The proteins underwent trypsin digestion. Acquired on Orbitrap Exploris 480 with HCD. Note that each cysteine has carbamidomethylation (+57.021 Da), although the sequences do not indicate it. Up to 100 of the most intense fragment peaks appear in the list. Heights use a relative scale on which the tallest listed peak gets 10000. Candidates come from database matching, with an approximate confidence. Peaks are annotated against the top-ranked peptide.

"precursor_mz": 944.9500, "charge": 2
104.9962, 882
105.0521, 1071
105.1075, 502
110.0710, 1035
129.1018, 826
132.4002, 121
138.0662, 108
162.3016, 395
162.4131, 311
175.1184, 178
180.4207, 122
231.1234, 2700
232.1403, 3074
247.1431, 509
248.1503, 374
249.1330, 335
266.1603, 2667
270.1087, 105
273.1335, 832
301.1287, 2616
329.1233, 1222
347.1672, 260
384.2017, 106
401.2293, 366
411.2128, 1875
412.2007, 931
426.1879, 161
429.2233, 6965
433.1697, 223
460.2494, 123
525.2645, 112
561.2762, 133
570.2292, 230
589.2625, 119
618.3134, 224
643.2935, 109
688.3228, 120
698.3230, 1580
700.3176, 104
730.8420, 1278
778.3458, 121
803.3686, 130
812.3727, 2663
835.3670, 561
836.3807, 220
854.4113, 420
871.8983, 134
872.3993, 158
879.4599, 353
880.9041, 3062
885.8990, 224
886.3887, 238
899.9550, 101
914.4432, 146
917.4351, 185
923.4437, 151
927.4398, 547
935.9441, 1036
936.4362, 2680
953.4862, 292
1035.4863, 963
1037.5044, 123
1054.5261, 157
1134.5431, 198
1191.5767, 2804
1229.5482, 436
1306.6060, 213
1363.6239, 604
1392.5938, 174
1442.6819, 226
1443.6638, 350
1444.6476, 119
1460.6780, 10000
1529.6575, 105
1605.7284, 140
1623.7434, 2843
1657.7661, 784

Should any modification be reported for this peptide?
No modification to report.

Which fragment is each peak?
110.0710 (imm. H), 175.1184 (y1), 232.1403 (y2), 248.1503 (b2-H2O), 249.1330 (b2-NH3), 266.1603 (b2), 270.1087 (internal PGD), 273.1335 (internal HY-CO), 301.1287 (internal HY), 347.1672 (y3), 401.2293 (a3), 411.2128 (b3-H2O), 412.2007 (b3-NH3), 429.2233 (b3), 433.1697 (internal YPGD), 460.2494 (y4), 525.2645 (internal PGDGVV), 618.3134 (y6), 698.3230 (b6), 730.8420 (y15(2+)), 778.3458 (y7), 803.3686 (y16-H2O(2+)), 812.3727 (y16(2+)), 835.3670 (y8), 854.4113 (b8), 871.8983 (y17-H2O(2+)), 872.3993 (y17-NH3(2+)), 880.9041 (y17(2+)), 935.9441 (precursor-H2O(2+)), 953.4862 (b9), 1035.4863 (y10), 1037.5044 (b10-NH3), 1054.5261 (b10), 1134.5431 (y11), 1191.5767 (y12), 1306.6060 (y13), 1363.6239 (y14), 1442.6819 (y15-H2O), 1443.6638 (y15-NH3), 1460.6780 (y15), 1605.7284 (y16-H2O), 1623.7434 (y16), 1657.7661 (b16)

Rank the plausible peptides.
KHYPGDGVVTGCGTIDGR (prob. 0.99)

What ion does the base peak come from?
m/z 1460.6780 is due to y15, that is, the last 15 residues (PGDGVVTGCGTIDGR), charge 1+.

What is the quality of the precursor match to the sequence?
Against the calculated m/z of 944.9521, the error is -2.3 ppm.